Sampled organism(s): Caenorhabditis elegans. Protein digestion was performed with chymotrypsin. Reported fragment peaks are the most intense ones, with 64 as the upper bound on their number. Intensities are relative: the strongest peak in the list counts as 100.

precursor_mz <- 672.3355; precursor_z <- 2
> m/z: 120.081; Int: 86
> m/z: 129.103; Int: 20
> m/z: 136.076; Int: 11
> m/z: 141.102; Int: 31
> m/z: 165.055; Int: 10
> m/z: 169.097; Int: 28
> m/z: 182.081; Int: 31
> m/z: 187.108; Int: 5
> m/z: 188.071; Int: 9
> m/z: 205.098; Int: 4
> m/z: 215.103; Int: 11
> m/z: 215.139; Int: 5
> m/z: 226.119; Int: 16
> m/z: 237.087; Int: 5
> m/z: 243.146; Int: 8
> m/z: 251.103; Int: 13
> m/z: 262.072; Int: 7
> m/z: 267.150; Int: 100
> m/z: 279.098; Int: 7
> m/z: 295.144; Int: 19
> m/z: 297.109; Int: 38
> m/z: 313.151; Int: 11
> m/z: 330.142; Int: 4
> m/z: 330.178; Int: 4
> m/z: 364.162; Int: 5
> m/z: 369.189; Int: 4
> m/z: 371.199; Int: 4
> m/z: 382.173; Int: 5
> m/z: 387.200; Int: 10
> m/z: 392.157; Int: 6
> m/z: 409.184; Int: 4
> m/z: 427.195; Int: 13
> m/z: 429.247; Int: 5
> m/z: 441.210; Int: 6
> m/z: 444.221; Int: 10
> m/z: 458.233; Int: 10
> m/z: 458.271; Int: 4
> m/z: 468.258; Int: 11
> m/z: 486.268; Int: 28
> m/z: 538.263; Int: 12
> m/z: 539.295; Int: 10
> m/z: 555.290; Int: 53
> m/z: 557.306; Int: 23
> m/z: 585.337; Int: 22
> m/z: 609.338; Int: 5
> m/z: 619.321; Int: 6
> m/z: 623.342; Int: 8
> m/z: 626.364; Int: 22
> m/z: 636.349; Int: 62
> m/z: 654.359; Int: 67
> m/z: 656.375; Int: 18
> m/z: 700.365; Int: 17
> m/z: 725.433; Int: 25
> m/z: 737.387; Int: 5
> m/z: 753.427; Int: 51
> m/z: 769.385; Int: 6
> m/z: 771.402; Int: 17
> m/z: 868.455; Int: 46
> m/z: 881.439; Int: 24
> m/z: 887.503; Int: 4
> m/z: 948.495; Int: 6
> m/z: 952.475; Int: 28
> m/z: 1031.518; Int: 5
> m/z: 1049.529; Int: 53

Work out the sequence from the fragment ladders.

Taking the precursor at m/z 672.3355 with its charge of 2+, we get a neutral mass of 1342.656 Da.

y series from the C-terminal end, starting value H2O + H+ (19.018):
y1 182.081: +163.063 = Y
y2 297.109: +115.028 = D
y(n) 623.342: +326.233 = a stretch of undetermined residues
y(n) 737.387: +114.045 = N
y(n) 881.439: +144.052 = possibly G + S (order not shown)
y(n) 952.475: +71.036 = A
y(n) 1049.529: +97.054 = P
The whole peptide (MH+) lies 294.13 above the last y ion, matching a gap consistent with F + F

b series (read from the N-terminus; start 1.007, a proton):
b2 295.144: +294.137 = a gap consistent with F + F
b(n) 948.495: +653.351 = a stretch of undetermined residues
The last b ion falls 377.16 short of MH+ minus water, which corresponds to a stretch of undetermined residues

Given the precursor mass, the b ion at 948.495 and the y ion at 623.342 break bonds that are 227.17 apart: possibly K + V (order not shown)
Given the precursor mass, the b ion at 948.495 and the y ion at 297.109 break bonds that are 99.07 apart: V

The steps fix (294.137 Da)PA(144.052 Da)N(227.17 Da)VDY, where a mass stands for residues that they leave open.

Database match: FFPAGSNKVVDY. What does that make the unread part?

The gap of 294.137 is FF, calculated 294.137.
The gap of 144.052 is GS, calculated 144.053.
The gap of 227.17 is KV, calculated 227.163.
The peptide's calculated mass is 1342.656 Da.

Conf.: confident
Interpreted peaks: imm. F = 120.081, imm. Y = 136.076, y1 = 182.081, int PAG = 226.119, a2 = 267.150, y2-H2O = 279.098, b2 = 295.144, y2 = 297.109, int PAGS = 313.151, int AGSN = 330.142, int SNK = 330.178, int GSNK = 387.200, int PAGSN = 427.195, int SNKV = 429.247, int PAGSNK = 555.290, y5 = 623.342, y6 = 737.387, y8 = 881.439, b9 = 948.495, y9 = 952.475, y10-H2O = 1031.518, y10 = 1049.529